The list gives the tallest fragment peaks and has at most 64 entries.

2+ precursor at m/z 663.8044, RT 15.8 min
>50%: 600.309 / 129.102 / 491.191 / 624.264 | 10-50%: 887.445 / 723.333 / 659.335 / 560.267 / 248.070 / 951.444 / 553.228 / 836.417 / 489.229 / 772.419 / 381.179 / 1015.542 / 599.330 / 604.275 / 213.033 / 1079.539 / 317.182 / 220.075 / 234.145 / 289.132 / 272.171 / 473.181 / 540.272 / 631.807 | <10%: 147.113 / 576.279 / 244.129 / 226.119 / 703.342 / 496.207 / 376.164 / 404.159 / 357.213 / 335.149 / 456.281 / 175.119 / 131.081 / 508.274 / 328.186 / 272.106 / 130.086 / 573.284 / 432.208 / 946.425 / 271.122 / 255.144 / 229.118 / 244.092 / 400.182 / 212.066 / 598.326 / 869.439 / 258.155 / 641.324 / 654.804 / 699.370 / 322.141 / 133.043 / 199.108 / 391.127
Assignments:
129.102	y1-H2O
130.086	y1-NH3
133.043	immonium C(cam)
147.113	y1
220.075	a2
229.118	int(DI)
234.145	y2
244.092	int(AGD)
244.129	int(KD)
248.070	b2
289.132	int(C(cam)K)
317.182	y3-CH4SO
328.186	int(DIV)
357.213	int(KDI)
376.164	b3
381.179	y3
391.127	int(AGDM(ox))
404.159	int(C(cam)KD)
432.208	y4-CH4SO
456.281	int(KDIV)
473.181	b4-H2O
489.229	y5-CH4SO
491.191	b4
496.207	y4
508.274	y10-CH4SO++
540.272	y10++
553.228	y5
560.267	y6-CH4SO
576.279	a5
604.275	b5
624.264	y6
631.807	prec-CH4SO++
654.804	prec-H2O++
659.335	y7-CH4SO
703.342	b6
723.333	y7
772.419	y8-CH4SO
836.417	y8
887.445	y9-CH4SO
946.425	b9
951.444	y9
1015.542	y10-CH4SO
1079.539	y10
Peptide: SC(cam)KDIVAGDM(ox)SK (99%)
Mods: carbamidomethylation on C2 and oxidation on M10 | Monoisotopic mass: 1325.5955 Da | Explained intensity: 78% | Stretches of unproven order: S1-C2

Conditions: The specimen is from Homo sapiens. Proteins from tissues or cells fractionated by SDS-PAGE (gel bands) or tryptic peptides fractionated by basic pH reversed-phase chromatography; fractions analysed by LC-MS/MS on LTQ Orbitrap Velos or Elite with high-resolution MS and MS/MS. Conditions of this sample: clinical group: histologically normal; time: fetal; material: gut; extract: basic reversed-phase peptide fractionation; method: basic reversed-phase fractionation, LTQ Orbitrap Elite; fraction: 23. MS/MS fragmentation: HCD.